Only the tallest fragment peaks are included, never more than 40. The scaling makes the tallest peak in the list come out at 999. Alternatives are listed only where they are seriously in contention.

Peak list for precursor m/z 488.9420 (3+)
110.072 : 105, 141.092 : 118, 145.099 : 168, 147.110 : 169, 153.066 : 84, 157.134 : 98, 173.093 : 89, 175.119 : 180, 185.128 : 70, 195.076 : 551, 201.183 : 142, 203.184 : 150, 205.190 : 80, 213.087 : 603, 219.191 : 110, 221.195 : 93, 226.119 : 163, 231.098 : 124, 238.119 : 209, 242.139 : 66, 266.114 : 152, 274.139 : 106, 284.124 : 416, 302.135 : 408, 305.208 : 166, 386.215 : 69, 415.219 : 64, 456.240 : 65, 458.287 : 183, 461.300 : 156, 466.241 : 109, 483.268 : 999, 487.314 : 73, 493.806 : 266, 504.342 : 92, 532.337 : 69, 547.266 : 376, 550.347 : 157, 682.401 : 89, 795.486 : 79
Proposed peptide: [+42.0106]-STALAK[+304.2054]PQM[+15.9949]R, almost certain
PTMs: acetylation on the N-terminus, an iTRAQ 8-plex tag on K6 and oxidation on M9
Formula: C55[13C]7H109N18[15N]O19S
Calculated monoisotopic mass: 1463.8073 Da
Precursor error: -2.1 ppm
Bonds covered: 5 of 9
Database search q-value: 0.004
Measured neutral mass: 1463.804 Da
Fragment matches: 145.10 -> TA-CO internal | 153.07 -> y2-NH3^2 | 157.13 -> AL-CO internal | 173.09 -> TA internal | 175.12 -> y1 | 185.13 -> AL internal | 213.09 -> b2-H2O | 226.12 -> PQ internal | 231.10 -> b2 | 242.14 -> y4-CH4SO^2 | 274.14 -> y4^2 | 284.12 -> b3-H2O | 302.14 -> b3 | 386.22 -> y3-CH4SO | 415.22 -> b4 | 483.27 -> prec-NH3^3 | 504.34 -> AK[+304.2054] internal | 547.27 -> y4

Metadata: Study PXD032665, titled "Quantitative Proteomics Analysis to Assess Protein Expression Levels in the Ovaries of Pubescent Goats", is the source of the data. Species of origin: Capra hircus. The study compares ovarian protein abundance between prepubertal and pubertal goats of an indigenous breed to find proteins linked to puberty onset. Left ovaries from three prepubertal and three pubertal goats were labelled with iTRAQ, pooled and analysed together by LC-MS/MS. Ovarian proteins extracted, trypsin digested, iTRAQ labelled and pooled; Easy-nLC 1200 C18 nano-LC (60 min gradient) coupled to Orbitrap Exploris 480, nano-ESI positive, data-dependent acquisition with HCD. Recorded for this sample: strain: Anhui white goat; material: ovary; itraq mix: prepubertal and pubertal ovaries. The digest was prepared with trypsin.